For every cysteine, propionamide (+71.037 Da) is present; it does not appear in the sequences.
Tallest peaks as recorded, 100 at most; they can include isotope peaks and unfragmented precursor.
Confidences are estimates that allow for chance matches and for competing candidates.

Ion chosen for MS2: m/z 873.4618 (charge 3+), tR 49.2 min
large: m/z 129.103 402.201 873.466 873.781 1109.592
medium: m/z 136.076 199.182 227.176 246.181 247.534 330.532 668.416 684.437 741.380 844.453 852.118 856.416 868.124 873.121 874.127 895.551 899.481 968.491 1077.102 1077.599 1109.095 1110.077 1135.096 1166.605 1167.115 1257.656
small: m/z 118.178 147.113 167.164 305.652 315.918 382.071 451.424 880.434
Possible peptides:
1. TGKDPLEVFEQAMKNVM(ox)PVLEVK | low, 50%
2. TGKDPLEVFEQAM(ox)KNVMPVLEVK | low, 40%
Positional isomers that this scan does not fully resolve.
Annotated peaks for the leading candidate:
  129.103 y1-H2O
  147.113 y1
  246.181 y2
  402.201 b4
  684.437 y6
  741.380 b7
  873.466 p+++
  1109.095 y19++
  1109.592 y19++ iso1
  1166.605 y20++
  1167.115 y20++ iso1

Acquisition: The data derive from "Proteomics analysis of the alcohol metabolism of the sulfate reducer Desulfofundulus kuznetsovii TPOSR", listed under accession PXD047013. Sample from Desulfofundulus sp. TPOSR. Conditions of this sample: strain: TPOSR (DSM 110707); genome: GCF_011393055.1; material: cells; treatment: lactate (20 mM) as electron donor; time: mid-exponential phase. Protease: trypsin. The peptide ions were fragmented by HCD; the mass spectrometer was Orbitrap Exploris 480.